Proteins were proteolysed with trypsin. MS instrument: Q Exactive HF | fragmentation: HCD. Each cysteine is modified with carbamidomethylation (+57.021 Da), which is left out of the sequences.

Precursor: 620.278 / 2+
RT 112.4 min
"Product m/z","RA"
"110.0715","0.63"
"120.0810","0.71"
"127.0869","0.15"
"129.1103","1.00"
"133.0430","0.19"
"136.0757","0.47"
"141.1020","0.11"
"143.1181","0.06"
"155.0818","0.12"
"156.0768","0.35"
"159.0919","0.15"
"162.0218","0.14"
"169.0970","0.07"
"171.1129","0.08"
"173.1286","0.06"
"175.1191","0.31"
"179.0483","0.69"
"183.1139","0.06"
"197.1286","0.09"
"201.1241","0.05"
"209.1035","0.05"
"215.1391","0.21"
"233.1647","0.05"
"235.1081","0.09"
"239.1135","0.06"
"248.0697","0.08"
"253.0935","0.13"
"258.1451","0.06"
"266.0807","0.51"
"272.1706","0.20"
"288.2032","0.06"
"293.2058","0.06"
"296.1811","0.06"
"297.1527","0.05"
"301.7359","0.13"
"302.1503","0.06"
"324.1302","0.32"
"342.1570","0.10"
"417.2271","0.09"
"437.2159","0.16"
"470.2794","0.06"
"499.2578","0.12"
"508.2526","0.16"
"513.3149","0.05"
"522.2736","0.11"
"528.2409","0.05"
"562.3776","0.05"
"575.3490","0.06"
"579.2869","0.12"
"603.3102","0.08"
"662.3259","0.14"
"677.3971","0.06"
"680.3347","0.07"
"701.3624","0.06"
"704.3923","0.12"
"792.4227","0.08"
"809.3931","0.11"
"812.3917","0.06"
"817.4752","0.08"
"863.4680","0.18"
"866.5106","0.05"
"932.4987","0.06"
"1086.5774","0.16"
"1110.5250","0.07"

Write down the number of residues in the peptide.
11 amino acid residues.

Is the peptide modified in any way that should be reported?
No modifications to list.

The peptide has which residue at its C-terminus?
Residue: cysteine (C).

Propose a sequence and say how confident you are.
DHAIAATFFSC (0.99)

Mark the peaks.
[(110.07, "immonium H"), (120.08, "immonium F"), (133.04, "immonium C(cam)"), (179.05, "y1"), (248.07, "y2-H2O"), (253.09, "b2"), (266.08, "y2"), (324.13, "b3"), (437.22, "b4"), (508.25, "b5"), (579.29, "b6"), (662.33, "b7-H2O"), (680.33, "b7"), (809.39, "b8-H2O")]

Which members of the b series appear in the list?
b2, b3, b4, b5, b6 and b7.

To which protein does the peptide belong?
Myeloid-associated differentiation marker (MYADM, Q96S97), residues 135 to 145.

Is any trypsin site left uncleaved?
No missed sites.

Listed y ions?
y1 and y2.